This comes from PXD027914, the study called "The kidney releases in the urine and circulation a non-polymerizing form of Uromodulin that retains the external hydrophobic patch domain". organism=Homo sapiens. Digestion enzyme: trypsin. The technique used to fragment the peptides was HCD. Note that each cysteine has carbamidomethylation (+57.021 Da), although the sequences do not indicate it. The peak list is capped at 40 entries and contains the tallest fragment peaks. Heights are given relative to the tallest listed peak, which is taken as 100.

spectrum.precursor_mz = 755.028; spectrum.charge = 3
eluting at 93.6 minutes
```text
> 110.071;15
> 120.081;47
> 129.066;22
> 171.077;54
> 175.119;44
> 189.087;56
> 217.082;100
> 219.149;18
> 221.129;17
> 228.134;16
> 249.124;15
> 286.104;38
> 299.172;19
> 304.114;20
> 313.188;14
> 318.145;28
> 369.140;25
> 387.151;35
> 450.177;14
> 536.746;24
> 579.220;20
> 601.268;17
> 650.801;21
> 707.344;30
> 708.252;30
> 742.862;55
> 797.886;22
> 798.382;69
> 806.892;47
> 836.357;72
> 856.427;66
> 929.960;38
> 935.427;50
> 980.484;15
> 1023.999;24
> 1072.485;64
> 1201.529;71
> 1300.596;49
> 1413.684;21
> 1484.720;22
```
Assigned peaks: y1 +R = 175.119 | y3 +CD = 450.177 | y4 +E = 579.220 | y6 +KE = 836.357 | y7 +V = 935.427 | y8 +H = 1072.485 | y8^2 = 536.746 | y9 +E = 1201.529 | y9^2 = 601.268 | y10 +V = 1300.596 | y10^2 = 650.801 | y11 +L = 1413.684 | y11^2 = 707.344 | y12 +A = 1484.720 | y12^2 = 742.862 | y13^2 +Q = 806.892 | y14^2 +V = 856.427 | y15^2 +F = 929.960 | y16^2 +T = 980.484 | y17^2 +S = 1023.999 | b2 +TN(deam) = 217.082 | b3 +S = 304.114 | y13-H2O^2 = 797.886 | y13-NH3^2 = 798.382 | b3-H2O = 286.104 | b4-H2O = 387.151 | a2 = 189.087 | internal TF-CO = 221.129 | internal VQ = 228.134 | internal TF = 249.124 | internal VQA = 299.172 | internal QAL = 313.188 | Imm-H = 110.071 | Imm-F = 120.081
Leading candidate: TN(deam)STFVQALVEHVKEECDR 95%
PTMs: deamidation on N2
Elemental formula: C95H151N27O35S
Bonds covered: 15 of 18
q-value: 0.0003
Source protein: Prosaposin (PSAP, P07602)
Residues: 214-232
Organism: Homo sapiens
Order taken from the database: T1-N2, K14-E15, C17-D18